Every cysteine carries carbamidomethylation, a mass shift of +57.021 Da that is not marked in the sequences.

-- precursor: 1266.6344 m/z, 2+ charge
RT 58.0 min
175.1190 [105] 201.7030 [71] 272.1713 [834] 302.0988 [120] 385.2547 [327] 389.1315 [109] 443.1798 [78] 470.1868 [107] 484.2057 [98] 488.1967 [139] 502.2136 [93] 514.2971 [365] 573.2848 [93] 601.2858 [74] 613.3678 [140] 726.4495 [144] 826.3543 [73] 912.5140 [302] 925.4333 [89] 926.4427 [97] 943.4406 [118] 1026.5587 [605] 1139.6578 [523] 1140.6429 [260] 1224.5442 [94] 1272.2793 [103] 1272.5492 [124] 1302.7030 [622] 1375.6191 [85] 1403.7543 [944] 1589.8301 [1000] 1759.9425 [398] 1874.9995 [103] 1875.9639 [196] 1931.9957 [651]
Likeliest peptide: VSN[Deamidated]GEIGDGLWTYINGELVEIPR
ID confidence: fairly high
Elemental formula: C113H174N28O38
Calculated monoisotopic mass: 2531.2544 Da
Mass error: -0.1 ppm
Intensity explained: 86%
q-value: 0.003
Protein's organism: Nezara viridula
Residues the ladder does not order: V1-E5, G7-D8, G9-L10, G16-E17
Peak annotations:
175.1190 [105] [y(1)] 201.7030 [71] [?] 272.1713 [834] [y(2)] 302.0988 [120] [N[Deamidated]GE internal] 385.2547 [327] [y(3)] 389.1315 [109] [SN[Deamidated]GE internal] 443.1798 [78] [?] 470.1868 [107] [b(5)-H2O] 484.2057 [98] [?] 488.1967 [139] [b(5)] 502.2136 [93] [?] 514.2971 [365] [y(4)] 573.2848 [93] [a(6)] 601.2858 [74] [b(6)] 613.3678 [140] [y(5)] 726.4495 [144] [y(6)] 826.3543 [73] [?] 912.5140 [302] [y(8)] 925.4333 [89] [b(10)-H2O] 926.4427 [97] [b(10)-H2O isotope] 943.4406 [118] [b(10)] 1026.5587 [605] [y(9)] 1139.6578 [523] [y(10)] 1140.6429 [260] [?] 1224.5442 [94] [?] 1272.2793 [103] [?] 1272.5492 [124] [?] 1302.7030 [622] [y(11)] 1375.6191 [85] [b(13)-H2O] 1403.7543 [944] [y(12)] 1589.8301 [1000] [y(13)] 1759.9425 [398] [y(15)] 1874.9995 [103] [?] 1875.9639 [196] [?] 1931.9957 [651] [y(17)]

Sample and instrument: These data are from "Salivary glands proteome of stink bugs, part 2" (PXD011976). Sample organism: Nezara viridula. Sample details: material: salivary glands; sex and stage: mature female; extract: soluble protein extract, trypsin digest. The protease used was trypsin. The instrument was Q Exactive Plus.